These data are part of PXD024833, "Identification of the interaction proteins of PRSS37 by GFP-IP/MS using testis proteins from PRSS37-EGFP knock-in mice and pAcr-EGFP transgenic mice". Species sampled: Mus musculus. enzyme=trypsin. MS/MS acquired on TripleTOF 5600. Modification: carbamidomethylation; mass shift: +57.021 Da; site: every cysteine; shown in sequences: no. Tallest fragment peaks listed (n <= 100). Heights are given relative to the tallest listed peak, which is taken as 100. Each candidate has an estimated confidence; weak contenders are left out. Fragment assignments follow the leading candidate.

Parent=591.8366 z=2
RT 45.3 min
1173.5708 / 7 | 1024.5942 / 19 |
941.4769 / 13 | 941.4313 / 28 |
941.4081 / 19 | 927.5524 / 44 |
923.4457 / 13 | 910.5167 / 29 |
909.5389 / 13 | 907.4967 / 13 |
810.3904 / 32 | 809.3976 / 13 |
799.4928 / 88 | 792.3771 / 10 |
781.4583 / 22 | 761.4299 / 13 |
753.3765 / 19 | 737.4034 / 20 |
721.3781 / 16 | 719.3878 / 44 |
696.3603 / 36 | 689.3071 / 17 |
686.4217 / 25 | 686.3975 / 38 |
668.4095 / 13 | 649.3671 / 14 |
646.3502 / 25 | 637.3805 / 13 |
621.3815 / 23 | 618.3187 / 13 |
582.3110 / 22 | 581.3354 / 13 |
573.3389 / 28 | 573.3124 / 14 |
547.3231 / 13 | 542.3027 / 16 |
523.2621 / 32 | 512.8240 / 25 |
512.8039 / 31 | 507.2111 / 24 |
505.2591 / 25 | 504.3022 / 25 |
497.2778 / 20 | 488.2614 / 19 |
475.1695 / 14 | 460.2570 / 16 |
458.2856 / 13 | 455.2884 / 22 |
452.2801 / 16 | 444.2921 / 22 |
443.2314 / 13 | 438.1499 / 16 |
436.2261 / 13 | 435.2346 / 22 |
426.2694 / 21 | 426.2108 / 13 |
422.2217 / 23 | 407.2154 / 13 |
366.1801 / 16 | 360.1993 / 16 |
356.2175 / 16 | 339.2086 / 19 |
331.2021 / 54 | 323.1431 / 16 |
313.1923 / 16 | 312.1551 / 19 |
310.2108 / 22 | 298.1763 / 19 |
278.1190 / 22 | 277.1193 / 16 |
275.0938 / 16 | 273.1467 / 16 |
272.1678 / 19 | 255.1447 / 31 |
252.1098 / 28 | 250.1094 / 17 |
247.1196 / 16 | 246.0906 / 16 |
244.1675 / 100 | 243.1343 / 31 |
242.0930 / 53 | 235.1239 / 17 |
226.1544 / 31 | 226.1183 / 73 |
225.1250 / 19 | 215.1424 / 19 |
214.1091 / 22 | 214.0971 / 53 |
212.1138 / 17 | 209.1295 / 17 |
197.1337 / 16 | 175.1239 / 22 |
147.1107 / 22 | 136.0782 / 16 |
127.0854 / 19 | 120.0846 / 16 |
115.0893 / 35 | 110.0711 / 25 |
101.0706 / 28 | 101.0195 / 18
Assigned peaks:
147.1107,y1 +K
244.1675,y2 +P
331.2021,y3 +S
686.3975,y6 +LEL
799.4928,y7 +L
927.5524,y8 +Q
1024.5942,y9 +P
512.8039,y9++
497.2778,b5
226.1544,y2-H2O
313.1923,y3-H2O
426.2694,y4-H2O
668.4095,y6-H2O
909.5389,y8-H2O
910.5167,y8-NH3
504.3022,y9-NH3++
366.1801,b4-H2O
721.3781,b7-H2O
298.1763,internal LSP
356.2175,internal LLE
101.0706,immonium Q
First choice: TGPQLLELSPK (confidence 0.99)
Modified residues: none
Elemental formula: C53H91N13O17
Precursor error: -5.9 ppm
Explained intensity: 28%
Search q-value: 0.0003
Protein's organism: Mus musculus
Stretches of unproven order: T1-G2, L6-L8